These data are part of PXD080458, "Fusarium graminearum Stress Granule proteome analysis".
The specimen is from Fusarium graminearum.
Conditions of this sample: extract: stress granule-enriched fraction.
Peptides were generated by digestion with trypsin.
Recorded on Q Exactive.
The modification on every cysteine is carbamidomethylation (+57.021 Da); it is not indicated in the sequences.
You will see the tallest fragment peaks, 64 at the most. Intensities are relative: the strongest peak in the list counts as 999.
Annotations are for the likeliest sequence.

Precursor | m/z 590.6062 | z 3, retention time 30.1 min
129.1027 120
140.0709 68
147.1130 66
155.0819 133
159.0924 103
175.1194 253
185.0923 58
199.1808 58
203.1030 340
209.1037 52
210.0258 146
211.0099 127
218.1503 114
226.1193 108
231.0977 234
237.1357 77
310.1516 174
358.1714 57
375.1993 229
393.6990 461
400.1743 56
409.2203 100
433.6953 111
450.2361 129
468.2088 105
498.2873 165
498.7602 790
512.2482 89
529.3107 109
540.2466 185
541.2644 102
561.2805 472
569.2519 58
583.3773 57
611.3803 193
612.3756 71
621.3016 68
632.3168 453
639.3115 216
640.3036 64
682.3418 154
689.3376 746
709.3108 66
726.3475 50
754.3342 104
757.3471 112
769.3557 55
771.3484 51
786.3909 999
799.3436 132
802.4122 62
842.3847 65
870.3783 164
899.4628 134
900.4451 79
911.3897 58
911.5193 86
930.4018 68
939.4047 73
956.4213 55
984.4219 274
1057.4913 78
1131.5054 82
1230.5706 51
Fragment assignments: 175.1194 [y1 +R]; 375.1993 [y3 +AE]; 561.2805 [y4 +W]; 632.3168 [y5 +A]; 689.3376 [y6 +G]; 786.3909 [y7 +P]; 393.6990 [y7^2]; 1131.5054 [y10 +CAN]; 1230.5706 [y11 +V]; 231.0977 [b2 +TE]; 540.2466 [b5 +TAH]; 639.3115 [b6 +V]; 799.3436 [b7 +C]; 400.1743 [b7^2]; 870.3783 [b8 +A]; 984.4219 [b9 +N]; 358.1714 [y3-NH3]; 621.3016 [b6-H2O]; 203.1030 [a2]; 512.2482 [a5]; 771.3484 [a7]; 842.3847 [a8]; 956.4213 [a9]; 155.0819 [int. PG]; 209.1037 [int. AH]; 226.1193 [int. PGA]; 237.1357 [int. HV]; 310.1516 [int. TAH]; 409.2203 [int. TAHV]; 159.0924 [Imm-W]
Putative IDs:
1. TETAHVCANPGAWAER | 99%
Chemical formula: C74H112N24O25S
Precursor error: +0.9 ppm
Intensity explained: 62%
Cleavages seen: 11 of 15
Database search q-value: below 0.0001
Precursor neutral mass: 1768.797 Da